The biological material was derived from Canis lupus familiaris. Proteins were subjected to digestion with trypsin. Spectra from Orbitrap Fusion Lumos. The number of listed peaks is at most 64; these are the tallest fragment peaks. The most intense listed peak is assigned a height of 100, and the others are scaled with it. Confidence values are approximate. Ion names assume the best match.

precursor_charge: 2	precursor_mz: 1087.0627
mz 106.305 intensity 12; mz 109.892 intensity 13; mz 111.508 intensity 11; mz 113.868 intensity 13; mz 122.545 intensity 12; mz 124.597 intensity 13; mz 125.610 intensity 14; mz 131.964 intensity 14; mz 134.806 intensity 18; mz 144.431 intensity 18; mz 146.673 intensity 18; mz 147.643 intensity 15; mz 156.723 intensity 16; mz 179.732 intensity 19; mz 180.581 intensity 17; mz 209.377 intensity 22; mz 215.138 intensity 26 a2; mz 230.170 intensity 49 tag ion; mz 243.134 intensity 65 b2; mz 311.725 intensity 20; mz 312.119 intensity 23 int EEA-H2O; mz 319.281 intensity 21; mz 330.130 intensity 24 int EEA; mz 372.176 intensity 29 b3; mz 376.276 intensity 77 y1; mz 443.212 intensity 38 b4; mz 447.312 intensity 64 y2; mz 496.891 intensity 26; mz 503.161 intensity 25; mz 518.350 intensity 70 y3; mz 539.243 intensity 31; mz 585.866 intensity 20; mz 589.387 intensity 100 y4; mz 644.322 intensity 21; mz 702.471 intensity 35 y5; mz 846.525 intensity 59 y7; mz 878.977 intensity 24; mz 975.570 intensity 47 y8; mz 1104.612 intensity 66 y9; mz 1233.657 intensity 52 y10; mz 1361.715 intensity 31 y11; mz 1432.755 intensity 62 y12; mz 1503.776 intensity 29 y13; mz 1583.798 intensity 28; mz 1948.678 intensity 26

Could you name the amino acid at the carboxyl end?
Lysine, K.

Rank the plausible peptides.
LEEALNAAQEEEGSLAAAK[+229.1629]
How sure: 0.99
Alternatives: n/a

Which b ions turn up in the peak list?
b2, b3 and b4.

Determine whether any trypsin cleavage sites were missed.
It has none.

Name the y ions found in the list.
y1, y2, y3, y4, y5, y7, y8, y9, y10, y11, y12 and y13.

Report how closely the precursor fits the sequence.
m/z (calc) = 1087.0629; error = -0.2 ppm.